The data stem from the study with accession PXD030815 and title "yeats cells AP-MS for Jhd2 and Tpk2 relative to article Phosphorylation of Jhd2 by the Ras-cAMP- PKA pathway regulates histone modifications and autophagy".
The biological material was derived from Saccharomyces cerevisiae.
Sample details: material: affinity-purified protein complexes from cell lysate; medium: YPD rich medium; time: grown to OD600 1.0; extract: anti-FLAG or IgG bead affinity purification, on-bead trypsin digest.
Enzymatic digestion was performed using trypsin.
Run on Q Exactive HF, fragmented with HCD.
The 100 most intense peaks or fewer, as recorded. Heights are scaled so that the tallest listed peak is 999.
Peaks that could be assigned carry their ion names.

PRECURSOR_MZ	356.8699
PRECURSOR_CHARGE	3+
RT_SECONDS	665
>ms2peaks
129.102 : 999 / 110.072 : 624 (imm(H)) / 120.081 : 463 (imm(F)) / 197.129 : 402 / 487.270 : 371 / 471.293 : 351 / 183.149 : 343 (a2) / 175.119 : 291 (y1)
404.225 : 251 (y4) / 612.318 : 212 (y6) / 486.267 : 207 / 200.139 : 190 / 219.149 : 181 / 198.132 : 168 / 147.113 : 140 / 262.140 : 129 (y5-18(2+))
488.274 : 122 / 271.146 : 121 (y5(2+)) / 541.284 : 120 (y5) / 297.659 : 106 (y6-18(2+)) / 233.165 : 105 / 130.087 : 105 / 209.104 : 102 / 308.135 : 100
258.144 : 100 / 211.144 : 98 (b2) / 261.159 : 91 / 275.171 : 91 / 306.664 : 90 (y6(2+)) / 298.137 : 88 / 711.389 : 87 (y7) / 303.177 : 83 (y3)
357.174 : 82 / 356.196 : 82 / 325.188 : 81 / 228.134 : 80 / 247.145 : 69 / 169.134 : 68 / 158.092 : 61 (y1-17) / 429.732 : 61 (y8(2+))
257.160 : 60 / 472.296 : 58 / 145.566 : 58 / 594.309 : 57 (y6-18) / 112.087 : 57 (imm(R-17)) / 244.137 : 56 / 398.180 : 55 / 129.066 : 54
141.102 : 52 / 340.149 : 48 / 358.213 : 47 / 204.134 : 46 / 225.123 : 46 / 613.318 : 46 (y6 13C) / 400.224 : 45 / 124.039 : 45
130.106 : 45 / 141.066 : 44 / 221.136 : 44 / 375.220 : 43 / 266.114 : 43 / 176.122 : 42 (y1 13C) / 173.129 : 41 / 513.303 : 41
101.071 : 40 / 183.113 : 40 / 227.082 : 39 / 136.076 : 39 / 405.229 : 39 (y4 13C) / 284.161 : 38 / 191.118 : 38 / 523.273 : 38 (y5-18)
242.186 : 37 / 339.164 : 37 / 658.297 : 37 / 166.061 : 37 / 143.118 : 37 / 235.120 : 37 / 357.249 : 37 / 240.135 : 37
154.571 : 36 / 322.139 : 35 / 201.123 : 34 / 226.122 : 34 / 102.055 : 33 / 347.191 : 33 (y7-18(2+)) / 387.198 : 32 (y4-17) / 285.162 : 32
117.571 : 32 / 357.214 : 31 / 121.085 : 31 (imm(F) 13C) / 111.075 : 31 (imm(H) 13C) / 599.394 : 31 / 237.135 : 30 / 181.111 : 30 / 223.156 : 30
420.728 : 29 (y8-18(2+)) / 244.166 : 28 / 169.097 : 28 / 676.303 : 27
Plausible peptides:
  PIFVAHTAGR, 99%
Modified residues: none
Theoretical neutral mass: 1067.5876 Da
Precursor error: +0.2 ppm
Matched intensity: 36%
Protein's organism: Saccharomyces cerevisiae
Termini: one end was not made by the enzyme
Residues whose order the peaks leave open: P1-I2, A8-G9